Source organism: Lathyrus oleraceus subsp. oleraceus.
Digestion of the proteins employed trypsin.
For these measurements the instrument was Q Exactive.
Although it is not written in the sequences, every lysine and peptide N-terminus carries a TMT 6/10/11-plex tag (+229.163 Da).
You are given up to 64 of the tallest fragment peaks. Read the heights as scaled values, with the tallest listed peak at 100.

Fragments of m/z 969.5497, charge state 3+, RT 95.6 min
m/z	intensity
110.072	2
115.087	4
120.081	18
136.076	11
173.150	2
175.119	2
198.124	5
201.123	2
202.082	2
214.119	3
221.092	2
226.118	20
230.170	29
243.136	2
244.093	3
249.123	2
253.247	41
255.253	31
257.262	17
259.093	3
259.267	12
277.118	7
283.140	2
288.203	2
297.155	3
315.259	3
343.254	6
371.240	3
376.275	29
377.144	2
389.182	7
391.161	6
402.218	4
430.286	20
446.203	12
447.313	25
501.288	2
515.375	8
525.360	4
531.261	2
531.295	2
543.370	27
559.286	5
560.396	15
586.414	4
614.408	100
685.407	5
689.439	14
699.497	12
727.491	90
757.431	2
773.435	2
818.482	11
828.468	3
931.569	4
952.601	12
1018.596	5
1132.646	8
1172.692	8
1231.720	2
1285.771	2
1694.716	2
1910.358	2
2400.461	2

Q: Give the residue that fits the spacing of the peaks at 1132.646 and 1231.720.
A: The gap equals 99.074 and corresponds to valine (V), which has a residue mass of 99.068.

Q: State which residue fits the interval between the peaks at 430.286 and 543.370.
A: Taking the difference yields 113.084, in agreement with leucine or isoleucine (L/I), residue mass 113.084.

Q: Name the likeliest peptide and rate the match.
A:
1) LSIAIPQYGIFENVNSLEELAK [firm, 99%]

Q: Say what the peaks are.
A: imm. F = 120.081; imm. Y = 136.076; internal-PQ-CO = 198.124; internal-SI = 201.123; internal-NS = 202.082; internal-NV = 214.119; internal-YG = 221.092; internal-PQ = 226.118; whole tag = 230.170; internal-LE = 243.136; internal-EN = 244.093; internal-FE-CO = 249.123; internal-EE = 259.093; internal-FE = 277.118; a1 = 315.259; b1 = 343.254; y1 = 376.275; internal-PQY = 389.182; internal-FEN = 391.161; b2 = 430.286; internal-PQYG = 446.203; y2 = 447.313; y7-NH3^2 = 501.288; a3 = 515.375; b3-H2O = 525.360; b3 = 543.370; internal-PQYGI = 559.286; y3 = 560.396; a4 = 586.414; b4 = 614.408; y4 = 689.439; a5 = 699.497; b5 = 727.491; y5 = 818.482; y6 = 931.569; b7 = 952.601; y7 = 1018.596; y8 = 1132.646; b9 = 1172.692; y9 = 1231.720; b10 = 1285.771

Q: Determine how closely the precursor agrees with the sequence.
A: Computed m/z 969.5475, giving +2.3 ppm error.

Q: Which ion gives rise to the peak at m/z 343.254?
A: m/z 343.254 is identified as b1, representing the first residue (L), charge 1+.

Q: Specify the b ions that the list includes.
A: b1, b2, b3, b4, b5, b7, b9 and b10.